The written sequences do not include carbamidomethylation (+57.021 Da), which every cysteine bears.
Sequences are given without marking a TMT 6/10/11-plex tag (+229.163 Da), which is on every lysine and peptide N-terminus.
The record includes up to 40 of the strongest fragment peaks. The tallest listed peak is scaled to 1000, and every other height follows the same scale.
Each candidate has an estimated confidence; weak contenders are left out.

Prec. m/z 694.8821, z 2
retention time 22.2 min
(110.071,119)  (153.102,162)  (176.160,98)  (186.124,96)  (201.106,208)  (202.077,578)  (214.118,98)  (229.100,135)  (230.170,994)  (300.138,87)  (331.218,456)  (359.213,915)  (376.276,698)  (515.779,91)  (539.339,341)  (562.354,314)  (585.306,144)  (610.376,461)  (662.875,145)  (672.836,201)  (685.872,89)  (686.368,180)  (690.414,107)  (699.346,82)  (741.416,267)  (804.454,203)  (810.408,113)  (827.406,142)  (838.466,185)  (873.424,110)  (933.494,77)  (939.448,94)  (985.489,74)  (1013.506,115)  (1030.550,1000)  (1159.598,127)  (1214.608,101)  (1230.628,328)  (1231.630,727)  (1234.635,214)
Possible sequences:
  EPENQWK (very strong, 99%)
Modifications: only the fixed ones; Molecular formula: C57[13C]8H99N13[15N]2O18; Share of listed intensity explained: 51%; Backbone bonds with an ion: 6 of 6; Neutral mass: 1387.750 Da
Marked peaks: 230.170 is cleaved tag, 331.218 is a1, 359.213 is b1, 376.276 is y1, 515.779 is y6^2, 562.354 is y2, 585.306 is b3, 685.872 is precursor-H2O^2, 686.368 is precursor-NH3^2, 690.414 is y3, 699.346 is b4, 804.454 is y4, 827.406 is b5, 933.494 is y5, 1030.550 is y6

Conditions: The sample originates from Chryseobacterium sp. P567. Sample conditions: strain: WX1; material: cells; time: 24 h; medium: doxycycline degradation medium. Digest: trypsin. MS instrument: Orbitrap Exploris 480 | fragmentation: HCD.